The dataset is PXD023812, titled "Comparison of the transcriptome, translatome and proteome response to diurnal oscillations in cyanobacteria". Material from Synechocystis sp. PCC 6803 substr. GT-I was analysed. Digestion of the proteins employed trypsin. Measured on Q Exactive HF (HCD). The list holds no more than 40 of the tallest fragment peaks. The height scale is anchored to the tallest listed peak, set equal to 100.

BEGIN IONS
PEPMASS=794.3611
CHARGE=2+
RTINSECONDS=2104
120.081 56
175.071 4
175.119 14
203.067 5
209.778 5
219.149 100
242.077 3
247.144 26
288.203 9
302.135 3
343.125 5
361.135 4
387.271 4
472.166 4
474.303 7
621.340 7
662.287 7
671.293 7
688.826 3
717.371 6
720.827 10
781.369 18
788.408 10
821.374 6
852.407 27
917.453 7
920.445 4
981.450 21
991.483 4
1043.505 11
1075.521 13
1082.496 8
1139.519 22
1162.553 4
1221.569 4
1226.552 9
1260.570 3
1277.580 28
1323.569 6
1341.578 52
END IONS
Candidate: FVN[Deamidated]SGTEAC[Carbamidomethyl]M[Oxidation]SVLR, probability 0.99
Modified residues: deamidation on N3, carbamidomethylation on C9 and oxidation on M10
Theoretical neutral mass: 1586.7069 Da
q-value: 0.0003
From protein: Glutamate-1-semialdehyde 2,1-aminomutase (hemL, Q55665)
Location: 119-132
Organism: Synechocystis sp.
Measured neutral mass: 1586.708 Da
Residues whose order the peaks leave open: none
Assigned peaks: 120.081 is Imm-F, 175.071 is internal N[Deamidated]S-CO, 175.119 is y1+, 203.067 is internal N[Deamidated]S, 219.149 is a2+, 247.144 is b2+, 288.203 is y2+, 302.135 is internal VN[Deamidated]S, 361.135 is internal N[Deamidated]SGT, 387.271 is y3+, 474.303 is y4+, 621.340 is y5+, 662.287 is y12-H2O++, 671.293 is y12++, 688.826 is y13-CH4SO++, 717.371 is y6-CH4SO+, 720.827 is y13++, 781.369 is y6+, 788.408 is y7-CH4SO+, 852.407 is y7+, 917.453 is y8-CH4SO+, 981.450 is y8+, 1075.521 is y10-CH4SO+, 1082.496 is y9+, 1139.519 is y10+, 1162.553 is y11-CH4SO+, 1226.552 is y11+, 1277.580 is y12-CH4SO+, 1323.569 is y12-H2O+, 1341.578 is y12+